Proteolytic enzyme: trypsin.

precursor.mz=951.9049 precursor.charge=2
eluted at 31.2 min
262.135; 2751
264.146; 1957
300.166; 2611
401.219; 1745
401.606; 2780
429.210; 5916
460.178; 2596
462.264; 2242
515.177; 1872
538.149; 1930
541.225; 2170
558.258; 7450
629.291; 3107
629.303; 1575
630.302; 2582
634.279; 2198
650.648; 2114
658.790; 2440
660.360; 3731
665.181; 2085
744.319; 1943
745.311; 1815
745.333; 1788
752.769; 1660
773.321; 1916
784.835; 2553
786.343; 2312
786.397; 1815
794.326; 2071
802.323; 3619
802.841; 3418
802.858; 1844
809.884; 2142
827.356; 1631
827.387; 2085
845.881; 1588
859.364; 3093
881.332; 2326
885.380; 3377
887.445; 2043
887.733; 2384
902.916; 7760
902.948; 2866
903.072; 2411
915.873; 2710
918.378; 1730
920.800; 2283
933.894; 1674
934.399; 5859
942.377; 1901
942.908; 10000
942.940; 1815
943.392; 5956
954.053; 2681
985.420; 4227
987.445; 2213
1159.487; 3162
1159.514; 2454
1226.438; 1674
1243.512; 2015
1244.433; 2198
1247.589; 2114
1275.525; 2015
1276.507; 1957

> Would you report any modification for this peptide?
Yes. Modification entry: phosphorylation on S11.

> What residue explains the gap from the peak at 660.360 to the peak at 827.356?
gap=166.996; residue=serine (S) with phosphorylation; residue mass=166.998

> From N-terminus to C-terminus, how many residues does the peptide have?
17 residues.

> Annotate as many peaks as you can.
262.135 -> y2, 300.166 -> b2, 401.219 -> a3, 429.210 -> b3, 462.264 -> y4, 558.258 -> b4, 629.291 -> b5, 660.360 -> y6, 744.319 -> b6, 786.397 -> y8-H3PO4, 802.323 -> y15^2, 809.884 -> y16-H3PO4^2, 827.356 -> y7, 887.445 -> y9-H3PO4, 902.916 -> prec-H3PO4^2, 918.378 -> b8, 942.908 -> prec-H2O^2, 943.392 -> prec-NH3^2, 985.420 -> y9, 1159.487 -> y11, 1247.589 -> y13-H3PO4

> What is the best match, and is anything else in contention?
1) WLEEADSSTGS[Phospho]PTSIDK	98%

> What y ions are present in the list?
y2, y4, y6, y7, y9, y11 and y15.